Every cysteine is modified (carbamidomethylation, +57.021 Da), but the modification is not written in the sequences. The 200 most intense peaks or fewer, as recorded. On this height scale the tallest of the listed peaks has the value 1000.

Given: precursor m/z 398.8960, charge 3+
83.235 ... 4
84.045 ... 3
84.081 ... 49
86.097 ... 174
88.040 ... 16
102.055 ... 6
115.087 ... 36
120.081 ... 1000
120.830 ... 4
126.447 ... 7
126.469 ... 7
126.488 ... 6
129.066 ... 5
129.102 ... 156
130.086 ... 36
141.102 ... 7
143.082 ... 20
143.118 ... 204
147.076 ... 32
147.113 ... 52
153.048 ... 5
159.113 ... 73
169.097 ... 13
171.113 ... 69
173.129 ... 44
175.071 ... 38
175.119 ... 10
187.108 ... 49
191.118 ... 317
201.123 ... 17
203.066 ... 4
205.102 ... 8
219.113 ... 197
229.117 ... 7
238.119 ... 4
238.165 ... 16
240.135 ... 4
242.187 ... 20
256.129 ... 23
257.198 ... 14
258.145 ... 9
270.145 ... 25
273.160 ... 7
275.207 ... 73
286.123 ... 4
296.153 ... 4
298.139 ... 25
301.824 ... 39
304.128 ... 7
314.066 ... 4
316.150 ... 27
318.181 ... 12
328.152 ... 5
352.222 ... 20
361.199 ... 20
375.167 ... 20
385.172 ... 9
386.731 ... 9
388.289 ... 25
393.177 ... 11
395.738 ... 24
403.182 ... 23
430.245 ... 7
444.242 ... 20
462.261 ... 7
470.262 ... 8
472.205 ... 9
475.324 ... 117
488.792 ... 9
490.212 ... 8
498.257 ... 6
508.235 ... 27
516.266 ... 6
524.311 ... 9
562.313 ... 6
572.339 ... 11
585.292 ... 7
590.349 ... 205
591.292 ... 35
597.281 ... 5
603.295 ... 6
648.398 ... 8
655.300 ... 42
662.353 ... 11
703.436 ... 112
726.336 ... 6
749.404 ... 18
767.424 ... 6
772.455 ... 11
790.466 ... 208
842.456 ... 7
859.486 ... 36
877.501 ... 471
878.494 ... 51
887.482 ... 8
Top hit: FAVSSLDSLKK, 99%
Backbone bonds with an ion: 10 of 10 | Protein: Pyridoxal phosphate homeostasis protein (SMACR_09360, A0A8S8Z9W3) | Taxon: Sordaria macrospora | Precursor neutral mass: 1193.666 Da | Termini: one end was not made by the enzyme | Stretches of unproven order: none
Labelled peaks:
  84.081 Imm-K-NH3
  86.097 Imm-L/I
  88.040 Imm-D
  120.081 Imm-F
  129.102 y1-H2O
  130.086 y1-NH3
  143.118 AV-CO internal
  147.076 SS-CO internal
  147.113 y1
  159.113 VS-CO internal
  169.097 VS-H2O internal
  171.113 AV internal
  173.129 SL-CO internal
  175.071 SS internal
  187.108 VS internal
  191.118 a2
  201.123 SL internal
  203.066 DS internal
  219.113 b2
  229.117 LD internal
  238.165 y4^2
  240.135 AVS-H2O internal
  242.187 LK internal
  257.198 y2-H2O
  258.145 AVS internal
  275.207 y2
  298.139 SLD-H2O internal
  316.150 SLD internal
  318.181 b3
  352.222 y6^2
  386.731 y7-H2O^2
  388.289 y3
  395.738 y7^2
  403.182 SSLD internal
  430.245 y8-H2O^2
  444.242 DSLK internal
  475.324 y4
  488.792 y9^2
  524.311 y10^2
  572.339 y5-H2O
  590.349 y5
  703.436 y6
  772.455 y7-H2O
  790.466 y7
  859.486 y8-H2O
  877.501 y8

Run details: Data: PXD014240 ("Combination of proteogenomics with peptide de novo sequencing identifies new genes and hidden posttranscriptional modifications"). Source species: Sordaria macrospora. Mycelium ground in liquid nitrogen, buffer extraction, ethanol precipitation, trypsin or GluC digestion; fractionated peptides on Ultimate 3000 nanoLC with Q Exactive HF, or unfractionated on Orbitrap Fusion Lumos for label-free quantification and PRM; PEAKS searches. Conditions of this sample: strain: R19027 (wild type); genotype: wild type; genome: PRJNA391581; material: mycelium; time: 7 days; medium: BMM liquid medium; method: trypsin digestion, pH 8. Protein cleavage by trypsin.